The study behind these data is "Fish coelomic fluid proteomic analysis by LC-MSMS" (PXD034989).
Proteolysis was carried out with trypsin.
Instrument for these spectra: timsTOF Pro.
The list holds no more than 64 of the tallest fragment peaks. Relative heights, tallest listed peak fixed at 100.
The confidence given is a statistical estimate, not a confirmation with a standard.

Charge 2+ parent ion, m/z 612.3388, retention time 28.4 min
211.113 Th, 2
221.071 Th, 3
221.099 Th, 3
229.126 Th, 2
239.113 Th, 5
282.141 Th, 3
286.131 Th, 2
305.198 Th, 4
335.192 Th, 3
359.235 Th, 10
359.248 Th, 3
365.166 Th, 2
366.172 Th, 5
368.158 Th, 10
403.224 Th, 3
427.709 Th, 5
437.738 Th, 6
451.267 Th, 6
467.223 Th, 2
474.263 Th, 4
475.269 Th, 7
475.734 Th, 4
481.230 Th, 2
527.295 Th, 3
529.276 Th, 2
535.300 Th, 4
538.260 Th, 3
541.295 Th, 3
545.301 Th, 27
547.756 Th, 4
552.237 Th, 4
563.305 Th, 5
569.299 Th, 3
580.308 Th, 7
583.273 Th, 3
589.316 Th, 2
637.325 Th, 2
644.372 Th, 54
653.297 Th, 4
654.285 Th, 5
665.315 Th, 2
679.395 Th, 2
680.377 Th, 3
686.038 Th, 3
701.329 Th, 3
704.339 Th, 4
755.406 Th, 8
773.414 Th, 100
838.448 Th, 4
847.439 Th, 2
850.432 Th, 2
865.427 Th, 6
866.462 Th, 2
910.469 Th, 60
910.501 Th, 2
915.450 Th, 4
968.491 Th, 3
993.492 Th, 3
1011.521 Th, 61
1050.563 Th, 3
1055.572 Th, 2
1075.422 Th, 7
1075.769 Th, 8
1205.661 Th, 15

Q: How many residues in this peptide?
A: It has 11 residues.

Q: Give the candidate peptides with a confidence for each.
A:
  VLTHEVADIAR | secure

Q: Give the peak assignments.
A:
mz,ion
359.24,y3
474.26,y4
545.30,y5
644.37,y6
773.41,y7
910.47,y8
1011.52,y9
451.27,b4
580.31,b5
865.43,b8
229.13,y2-NH3
527.30,y5-H2O
755.41,y7-H2O
993.49,y9-H2O
847.44,b8-H2O
239.11,int(TH)
368.16,int(THE)
467.22,int(THEV)

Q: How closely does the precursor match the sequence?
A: The calculated m/z comes out at 612.3408, for an error of -3.2 ppm.

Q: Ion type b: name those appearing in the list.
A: b4, b5 and b8.